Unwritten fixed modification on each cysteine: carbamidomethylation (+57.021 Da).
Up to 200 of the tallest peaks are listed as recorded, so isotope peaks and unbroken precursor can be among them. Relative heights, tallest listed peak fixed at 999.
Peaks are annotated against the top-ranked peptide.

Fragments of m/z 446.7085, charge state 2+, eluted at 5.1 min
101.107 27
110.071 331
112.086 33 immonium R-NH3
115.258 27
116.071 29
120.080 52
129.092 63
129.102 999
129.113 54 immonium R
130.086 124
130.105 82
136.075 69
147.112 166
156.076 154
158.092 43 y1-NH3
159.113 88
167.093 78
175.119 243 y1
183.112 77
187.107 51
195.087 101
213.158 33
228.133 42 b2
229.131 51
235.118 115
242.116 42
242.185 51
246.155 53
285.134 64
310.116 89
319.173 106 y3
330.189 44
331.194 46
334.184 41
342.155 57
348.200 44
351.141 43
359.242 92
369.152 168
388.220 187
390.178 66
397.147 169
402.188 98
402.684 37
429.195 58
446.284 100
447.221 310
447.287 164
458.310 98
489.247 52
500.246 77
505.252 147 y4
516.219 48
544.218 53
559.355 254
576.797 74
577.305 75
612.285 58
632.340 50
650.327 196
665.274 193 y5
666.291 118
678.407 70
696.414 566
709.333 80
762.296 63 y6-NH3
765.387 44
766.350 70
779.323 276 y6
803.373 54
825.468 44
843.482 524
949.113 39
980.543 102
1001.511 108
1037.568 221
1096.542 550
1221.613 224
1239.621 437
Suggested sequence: LNCWGSR (90%)
Mods: only the fixed ones | Elemental formula: C37H57N13O11S | Precursor error: +0.4 ppm | Share of listed intensity explained: 12% | Cleavages seen: 5 of 6 | Stretches of unproven order: G5-S6
Probable co-eluting peptide: VSDGHFHTVIAR, charge 3, m/z 446.90; its peaks: b2 187.107, y2 246.155, y3 359.242, y4 458.310, y5 559.355, y6 696.414, y7 843.482, y8 980.543, y9 1037.568, y11 1239.621

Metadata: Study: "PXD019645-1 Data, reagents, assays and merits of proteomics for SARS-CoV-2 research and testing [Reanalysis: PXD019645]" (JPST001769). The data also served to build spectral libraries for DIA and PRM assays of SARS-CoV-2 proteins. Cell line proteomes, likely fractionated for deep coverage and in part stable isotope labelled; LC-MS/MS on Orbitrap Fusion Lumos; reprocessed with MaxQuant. Digestion was done with trypsin. Instrument | Orbitrap Fusion Lumos.